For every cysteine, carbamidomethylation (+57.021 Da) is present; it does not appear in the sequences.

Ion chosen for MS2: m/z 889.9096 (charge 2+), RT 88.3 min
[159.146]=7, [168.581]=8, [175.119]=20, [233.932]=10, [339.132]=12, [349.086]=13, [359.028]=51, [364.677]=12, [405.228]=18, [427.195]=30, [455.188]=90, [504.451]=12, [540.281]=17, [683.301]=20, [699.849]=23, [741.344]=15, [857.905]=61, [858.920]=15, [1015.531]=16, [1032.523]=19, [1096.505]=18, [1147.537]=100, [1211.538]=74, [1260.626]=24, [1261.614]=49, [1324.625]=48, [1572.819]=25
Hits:
* TSEHIDTQSIM(ox)DMVR (0.85)
* anything else (0.15)
Modifications: oxidation on M11; Molecular formula: C71H119N21O28S2; Monoisotopic mass: 1777.7975 Da; Residues the ladder does not order: T1-H4, T7-D12, M13-V14
Marked peaks: y1+ at 175.119; y3+ at 405.228; a4+ at 427.195; b4+ at 455.188; b6+ at 683.301; precursor-CH4SO++ at 857.905; y9+ at 1096.505; y10-CH4SO+ at 1147.537; y10+ at 1211.538; y11-CH4SO+ at 1260.626; y11+ at 1324.625

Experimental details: The sample: organism: Bdellovibrio bacteriovorus; material: cells; extract: whole cell extract; method: Q Exactive, HCD, 120 min gradient. Digestion was done with trypsin. Fragmentation used: HCD.